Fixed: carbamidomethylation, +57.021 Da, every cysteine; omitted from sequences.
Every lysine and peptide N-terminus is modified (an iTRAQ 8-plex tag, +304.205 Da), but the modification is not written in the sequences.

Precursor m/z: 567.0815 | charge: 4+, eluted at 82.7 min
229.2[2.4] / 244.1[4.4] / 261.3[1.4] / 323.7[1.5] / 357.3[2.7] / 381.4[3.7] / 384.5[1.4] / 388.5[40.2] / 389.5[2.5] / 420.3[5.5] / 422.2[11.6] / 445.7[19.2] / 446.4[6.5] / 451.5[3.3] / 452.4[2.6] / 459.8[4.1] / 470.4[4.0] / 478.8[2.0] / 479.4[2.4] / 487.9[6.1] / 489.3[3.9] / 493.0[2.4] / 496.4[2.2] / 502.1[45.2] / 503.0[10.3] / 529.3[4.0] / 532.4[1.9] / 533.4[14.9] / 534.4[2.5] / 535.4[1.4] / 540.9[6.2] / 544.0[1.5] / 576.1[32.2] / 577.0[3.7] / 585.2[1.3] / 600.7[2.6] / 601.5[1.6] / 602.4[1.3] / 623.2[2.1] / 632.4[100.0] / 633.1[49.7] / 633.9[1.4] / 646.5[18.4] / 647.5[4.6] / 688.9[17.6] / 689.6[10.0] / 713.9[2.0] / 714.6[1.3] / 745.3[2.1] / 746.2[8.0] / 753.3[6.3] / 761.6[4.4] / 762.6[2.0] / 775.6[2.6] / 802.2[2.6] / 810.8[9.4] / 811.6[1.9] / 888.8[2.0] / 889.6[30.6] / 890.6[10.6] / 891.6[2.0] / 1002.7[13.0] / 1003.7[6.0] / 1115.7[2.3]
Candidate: DLLDQILM(ox)LDPAKR (confidence 99%)
Modifications: oxidation on M8 | Precursor error: -2.4 ppm | Explained intensity: 41% | Stretches of unproven order: M8-L9, P11-R14
Peak annotations:
388.5,y4++
420.3,b1+
422.2,y8+++
445.7,y5++ or b5++
533.4,b2+
534.4,b2+ 13C
576.1,y7++
646.5,b3+
647.5,b3+ 13C
746.2,b10++
753.3,y10++
761.6,b4+
762.6,b4+ 13C
775.6,y4+
810.8,y11++
889.6,b5+
890.6,y5+
891.6,y5+ 13C
1002.7,b6+
1115.7,b7+

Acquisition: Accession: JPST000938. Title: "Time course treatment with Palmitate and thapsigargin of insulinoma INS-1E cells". Biological source: Rattus rattus. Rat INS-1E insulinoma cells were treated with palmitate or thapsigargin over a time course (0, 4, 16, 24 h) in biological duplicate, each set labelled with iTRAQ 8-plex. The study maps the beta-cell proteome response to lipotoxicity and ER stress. Cleavage enzyme: trypsin. Recorded with CID fragmentation (instrument: LTQ Orbitrap Velos). Fragment m/z values are accurate only to about 0.5.